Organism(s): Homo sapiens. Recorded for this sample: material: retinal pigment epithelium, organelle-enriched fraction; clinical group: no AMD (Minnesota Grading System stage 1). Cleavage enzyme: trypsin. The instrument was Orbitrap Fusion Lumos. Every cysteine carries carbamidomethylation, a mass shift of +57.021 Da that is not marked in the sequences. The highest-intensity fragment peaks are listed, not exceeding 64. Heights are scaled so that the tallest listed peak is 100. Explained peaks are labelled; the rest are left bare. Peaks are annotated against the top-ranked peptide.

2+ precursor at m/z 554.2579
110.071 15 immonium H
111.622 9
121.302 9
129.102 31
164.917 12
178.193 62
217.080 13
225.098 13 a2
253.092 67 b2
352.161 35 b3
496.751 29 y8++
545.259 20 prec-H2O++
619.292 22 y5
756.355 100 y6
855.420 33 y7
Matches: {"DHVHCLGNR": "secure"}
Mods: only the fixed ones | Chemical formula: C44H70N18O14S | Calculated monoisotopic mass: 1106.5040 Da | Mass error: -2.4 ppm | Bonds covered: 4 of 8 | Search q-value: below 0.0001 | From protein: TM2 domain-containing protein 3 (TM2D3, Q9BRN9) | Location: 162-170